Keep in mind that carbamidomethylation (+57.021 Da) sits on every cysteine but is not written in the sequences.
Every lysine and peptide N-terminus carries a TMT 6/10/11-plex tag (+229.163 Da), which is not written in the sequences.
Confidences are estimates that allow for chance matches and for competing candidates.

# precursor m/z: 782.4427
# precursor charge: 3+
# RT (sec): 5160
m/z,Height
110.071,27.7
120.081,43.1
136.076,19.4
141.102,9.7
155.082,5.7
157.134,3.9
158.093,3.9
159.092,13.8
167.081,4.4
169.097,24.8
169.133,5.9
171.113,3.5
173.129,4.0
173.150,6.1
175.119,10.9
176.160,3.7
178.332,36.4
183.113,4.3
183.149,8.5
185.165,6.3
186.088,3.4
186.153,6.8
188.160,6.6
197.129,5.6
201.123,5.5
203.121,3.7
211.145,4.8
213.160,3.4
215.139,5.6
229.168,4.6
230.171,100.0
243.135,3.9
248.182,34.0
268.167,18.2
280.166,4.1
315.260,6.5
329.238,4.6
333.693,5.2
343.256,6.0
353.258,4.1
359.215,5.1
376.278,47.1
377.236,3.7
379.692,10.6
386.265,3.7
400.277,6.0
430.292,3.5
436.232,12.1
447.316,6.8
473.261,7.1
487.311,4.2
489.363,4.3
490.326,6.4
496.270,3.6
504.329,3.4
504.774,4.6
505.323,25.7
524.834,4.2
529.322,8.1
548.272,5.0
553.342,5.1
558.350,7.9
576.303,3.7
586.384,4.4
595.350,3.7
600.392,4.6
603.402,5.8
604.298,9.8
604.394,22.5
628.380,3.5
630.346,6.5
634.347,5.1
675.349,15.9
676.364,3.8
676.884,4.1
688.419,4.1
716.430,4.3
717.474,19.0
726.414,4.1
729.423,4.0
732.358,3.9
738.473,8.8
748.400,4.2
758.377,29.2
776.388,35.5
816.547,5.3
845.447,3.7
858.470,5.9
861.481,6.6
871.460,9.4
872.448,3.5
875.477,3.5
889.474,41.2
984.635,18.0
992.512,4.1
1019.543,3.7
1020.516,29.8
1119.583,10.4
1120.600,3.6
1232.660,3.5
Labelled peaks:
| m/z | ion |
|---|---|
| 230.17 | cleaved tag |
| 268.17 | PAV internal |
| 359.22 | b1 |
| 376.28 | y1 |
| 473.26 | b2 |
| 487.31 | y2-H2O |
| 505.32 | y2 |
| 576.30 | a3 |
| 586.38 | y3-H2O |
| 604.30 | b3 |
| 604.39 | y3 |
| 675.35 | b4 |
| 717.47 | y4 |
| 758.38 | b5-H2O |
| 776.39 | b5 |
| 816.55 | y5 |
| 861.48 | a6 |
| 871.46 | b6-H2O |
| 872.45 | b6-NH3 |
| 889.47 | b6 |
| 984.64 | y7 |
| 1020.52 | b7 |
| 1119.58 | b8 |
| 1232.66 | b9 |
Sequences that fit:
* ENMATLMVLEPAVIVEK (0.90)
Chemical formula: C99[13C]8H183N21[15N]2O30S2; Theoretical neutral mass: 2344.3152 Da; Backbone bonds with an ion: 15 of 16; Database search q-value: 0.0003; From protein: Titin (TTN, Q8WZ42); Taxon: Homo sapiens

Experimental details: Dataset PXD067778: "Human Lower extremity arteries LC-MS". Sampled organism(s): Homo sapiens. The sample: material: lower extremity artery. The sample was digested using trypsin. Fragmentation was carried out by HCD, with TripleTOF 5600 as the instrument.